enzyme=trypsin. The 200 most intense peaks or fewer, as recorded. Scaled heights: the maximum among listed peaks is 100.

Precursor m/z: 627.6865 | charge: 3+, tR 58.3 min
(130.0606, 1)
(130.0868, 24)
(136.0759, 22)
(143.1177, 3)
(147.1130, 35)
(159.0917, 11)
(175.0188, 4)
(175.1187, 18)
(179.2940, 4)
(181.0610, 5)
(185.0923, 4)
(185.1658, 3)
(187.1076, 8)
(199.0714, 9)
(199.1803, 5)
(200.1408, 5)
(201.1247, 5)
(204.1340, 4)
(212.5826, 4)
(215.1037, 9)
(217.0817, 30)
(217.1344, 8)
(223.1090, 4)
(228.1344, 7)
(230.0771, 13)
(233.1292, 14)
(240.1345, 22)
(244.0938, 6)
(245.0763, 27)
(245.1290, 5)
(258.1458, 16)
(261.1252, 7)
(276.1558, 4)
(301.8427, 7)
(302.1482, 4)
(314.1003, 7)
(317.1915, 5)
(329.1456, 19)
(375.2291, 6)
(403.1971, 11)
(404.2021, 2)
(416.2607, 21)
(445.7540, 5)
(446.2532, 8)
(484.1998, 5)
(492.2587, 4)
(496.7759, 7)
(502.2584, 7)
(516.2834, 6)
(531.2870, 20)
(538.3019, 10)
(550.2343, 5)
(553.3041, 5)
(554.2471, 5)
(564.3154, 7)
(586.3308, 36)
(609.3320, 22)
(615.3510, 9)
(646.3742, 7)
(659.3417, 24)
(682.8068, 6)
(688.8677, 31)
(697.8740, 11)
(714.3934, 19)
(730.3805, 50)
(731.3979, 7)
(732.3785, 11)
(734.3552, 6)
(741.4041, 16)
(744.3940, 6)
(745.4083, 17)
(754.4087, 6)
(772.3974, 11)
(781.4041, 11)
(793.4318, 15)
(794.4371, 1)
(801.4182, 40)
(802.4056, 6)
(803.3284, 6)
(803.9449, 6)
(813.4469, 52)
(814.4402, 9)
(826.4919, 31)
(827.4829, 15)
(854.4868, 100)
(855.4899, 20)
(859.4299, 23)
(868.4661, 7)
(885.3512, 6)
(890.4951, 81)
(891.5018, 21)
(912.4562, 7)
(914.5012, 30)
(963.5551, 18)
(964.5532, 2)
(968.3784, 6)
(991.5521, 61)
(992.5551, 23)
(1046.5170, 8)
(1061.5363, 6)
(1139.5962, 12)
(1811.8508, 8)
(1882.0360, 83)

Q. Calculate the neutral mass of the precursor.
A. Subtract 1.00728 from the m/z and multiply the result by 3: 1880.038 Da.

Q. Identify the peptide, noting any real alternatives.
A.
1) RWPITSLHPFGTLVEK, near certain, 99%

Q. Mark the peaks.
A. 147.1130 y1, 276.1558 y2, 375.2291 y3, 646.3742 y6, 793.4318 y7, 890.4951 y8, 445.7540 y8²⁺, 741.4041 b6, 854.4868 b7, 991.5521 b8, 130.0868 y1-NH3, 258.1458 y2-H2O, 609.3320 b10-H2O²⁺, 688.8677 b12-NH3²⁺, 745.4083 b13-NH3²⁺, 826.4919 a7, 963.5551 a8, 302.1482 int(PFG), 403.1971 int(PFGT), 516.2834 int(PFGTL), 615.3510 int(PFGTLV), 159.0917 immonium W, 404.2021 int(PFGT) iso1, 794.4371 y7 iso1, 855.4899 b7 iso1, 891.5018 y8 iso1, 964.5532 a8 iso1, 992.5551 b8 iso1

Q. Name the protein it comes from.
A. RNB domain-containing protein (SMACR_07544, A0A8S8ZWR5), residues 670 to 685.